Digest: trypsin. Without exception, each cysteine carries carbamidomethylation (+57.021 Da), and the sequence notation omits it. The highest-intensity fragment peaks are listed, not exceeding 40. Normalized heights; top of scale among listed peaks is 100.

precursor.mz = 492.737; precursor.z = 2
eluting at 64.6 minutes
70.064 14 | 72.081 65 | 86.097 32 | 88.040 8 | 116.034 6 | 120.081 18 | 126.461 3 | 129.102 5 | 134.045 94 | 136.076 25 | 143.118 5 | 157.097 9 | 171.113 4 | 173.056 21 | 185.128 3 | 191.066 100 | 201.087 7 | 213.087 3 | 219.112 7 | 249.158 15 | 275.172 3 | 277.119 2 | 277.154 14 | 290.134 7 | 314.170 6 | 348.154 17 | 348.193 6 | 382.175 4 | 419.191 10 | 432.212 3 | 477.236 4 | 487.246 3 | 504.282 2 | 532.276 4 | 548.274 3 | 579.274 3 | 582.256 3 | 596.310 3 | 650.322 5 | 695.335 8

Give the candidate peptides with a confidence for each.
YLAEFAVGD, firm

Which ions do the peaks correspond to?
y1 (134.045) | y2 (191.066) | y3 (290.134) | b2 (277.154) | b3 (348.193) | b4 (477.236) | b6 (695.335) | y1-H2O (116.034) | y2-H2O (173.056) | a2 (249.158) | internal VG-CO (129.102) | internal AV-CO (143.118) | internal VG (157.097) | internal AV (171.113) | internal LA (185.128) | internal AE (201.087) | internal FA (219.112) | internal EF (277.119) | internal LAE (314.170) | internal AEF (348.154) | internal AEFA (419.191) | immonium V (72.081) | immonium L/I (86.097) | immonium D (88.040) | immonium F (120.081) | immonium Y (136.076)